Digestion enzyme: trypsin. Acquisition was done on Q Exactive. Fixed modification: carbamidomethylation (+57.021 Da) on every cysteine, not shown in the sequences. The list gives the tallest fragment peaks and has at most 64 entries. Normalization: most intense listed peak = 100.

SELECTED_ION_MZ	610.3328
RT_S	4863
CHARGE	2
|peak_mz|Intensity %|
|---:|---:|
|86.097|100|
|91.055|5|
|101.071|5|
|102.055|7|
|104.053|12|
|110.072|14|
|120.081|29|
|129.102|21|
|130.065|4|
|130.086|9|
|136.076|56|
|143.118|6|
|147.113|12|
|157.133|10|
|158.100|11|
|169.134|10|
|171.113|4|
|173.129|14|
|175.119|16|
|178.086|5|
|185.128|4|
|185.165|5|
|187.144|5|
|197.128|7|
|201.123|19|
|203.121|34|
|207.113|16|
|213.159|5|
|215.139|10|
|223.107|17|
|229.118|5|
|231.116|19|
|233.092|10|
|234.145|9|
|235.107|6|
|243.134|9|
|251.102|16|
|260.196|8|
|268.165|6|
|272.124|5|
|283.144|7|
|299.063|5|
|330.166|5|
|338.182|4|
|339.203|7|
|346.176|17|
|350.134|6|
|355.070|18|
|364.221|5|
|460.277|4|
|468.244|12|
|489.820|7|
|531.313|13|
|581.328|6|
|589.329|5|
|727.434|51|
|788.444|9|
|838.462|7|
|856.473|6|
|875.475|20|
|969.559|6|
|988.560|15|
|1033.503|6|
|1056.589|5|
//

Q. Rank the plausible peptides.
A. YSLQ[Deamidated]PVAAELK, secure

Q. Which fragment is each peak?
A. [(86.10, "immonium L/I"), (102.06, "immonium E"), (129.10, "y1-H2O"), (130.09, "y1-NH3"), (136.08, "immonium Y"), (143.12, "internal-VA-CO"), (147.11, "y1"), (169.13, "internal-PV-CO"), (171.11, "internal-VA"), (173.13, "internal-SL-CO"), (197.13, "internal-PV"), (201.12, "internal-SL"), (215.14, "internal-LQ[Deamidated]-CO"), (223.11, "a2"), (233.09, "b2-H2O"), (243.13, "internal-LQ[Deamidated]"), (251.10, "b2"), (260.20, "y2"), (268.17, "internal-PVA"), (272.12, "internal-AAE"), (330.17, "internal-SLQ[Deamidated]"), (339.20, "internal-PVAA"), (346.18, "b3-H2O"), (364.22, "y7^2+"), (460.28, "y4"), (468.24, "internal-PVAAE"), (531.31, "y5"), (581.33, "internal-PVAAEL"), (727.43, "y7"), (838.46, "y8-H2O"), (856.47, "y8"), (969.56, "y9"), (1056.59, "y10")]

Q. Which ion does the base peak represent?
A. m/z 86.097, ion immonium L/I, the immonium ion of leucine or isoleucine.

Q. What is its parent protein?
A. Phosphoglycerate kinase (pgk1, A0A8C4IFY6), residues 76 to 86.